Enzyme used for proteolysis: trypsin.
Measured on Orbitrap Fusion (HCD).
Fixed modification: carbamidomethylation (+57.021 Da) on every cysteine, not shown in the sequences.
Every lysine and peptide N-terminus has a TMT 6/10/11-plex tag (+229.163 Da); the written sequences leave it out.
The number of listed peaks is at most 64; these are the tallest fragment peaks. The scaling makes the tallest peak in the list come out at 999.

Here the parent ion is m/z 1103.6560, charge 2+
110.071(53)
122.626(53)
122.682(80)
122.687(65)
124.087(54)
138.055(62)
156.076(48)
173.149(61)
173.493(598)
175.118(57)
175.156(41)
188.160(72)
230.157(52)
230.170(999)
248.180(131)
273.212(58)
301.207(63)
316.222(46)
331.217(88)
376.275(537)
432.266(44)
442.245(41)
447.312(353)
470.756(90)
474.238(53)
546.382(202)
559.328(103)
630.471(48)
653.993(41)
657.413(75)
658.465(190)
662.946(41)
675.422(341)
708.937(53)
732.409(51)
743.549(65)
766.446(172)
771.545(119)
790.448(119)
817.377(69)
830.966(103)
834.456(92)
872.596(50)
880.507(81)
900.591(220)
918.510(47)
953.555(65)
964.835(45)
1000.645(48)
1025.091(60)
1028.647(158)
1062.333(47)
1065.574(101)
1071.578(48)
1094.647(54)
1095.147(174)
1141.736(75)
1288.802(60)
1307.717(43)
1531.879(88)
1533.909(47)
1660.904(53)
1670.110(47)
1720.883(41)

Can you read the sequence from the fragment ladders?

The precursor at m/z 1103.6560 with charge 2+ has a neutral mass of 2205.297 Da.

y ladder as read from the C-terminus, with water plus a proton (19.018) as the base:
y1 376.275: +357.257 = K(+229.16)
y2 447.312: +71.037 = A
y3 546.382: +99.070 = V
y4 675.422: +129.040 = E
y5 790.448: +115.026 = D
y6 918.510: +128.062 = Q
y7 1065.574: +147.064 = F
How far from the last y ion to MH+? 1140.73 = residues not identified by this step

b ions in order from the N-terminus, measured from a proton (1.007):
b1 301.207: +300.200 = A with the terminal +229.16
b2 658.465: +357.258 = K(+229.16)
b3 771.545: +113.080 = L/I
b4 900.591: +129.046 = E
b5 1028.647: +128.056 = Q
b6 1141.736: +113.089 = L/I
b7 1288.802: +147.066 = F
b9 1531.879: +243.077 = a gap that could be D + Q, or E + N

The match is the peptide AKLEQLFQDEVAK. Its calculated mass is 2205.298 Da. These steps cannot tell L from I.

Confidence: very strong
Labelled peaks: {"230.170": "whole tag", "273.212": "a1", "301.207": "b1", "376.275": "y1", "447.312": "y2", "546.382": "y3", "630.471": "a2", "657.413": "y4-H2O", "658.465": "b2", "675.422": "y4", "708.937": "b8++", "743.549": "a3", "766.446": "b9++", "771.545": "b3", "790.448": "y5", "830.966": "b10++", "872.596": "a4", "880.507": "b11++", "900.591": "b4", "918.510": "y6", "953.555": "y12++", "1028.647": "b5", "1065.574": "y7", "1094.647": "precursor-H2O++", "1095.147": "precursor-NH3++", "1141.736": "b6", "1288.802": "b7", "1531.879": "b9"}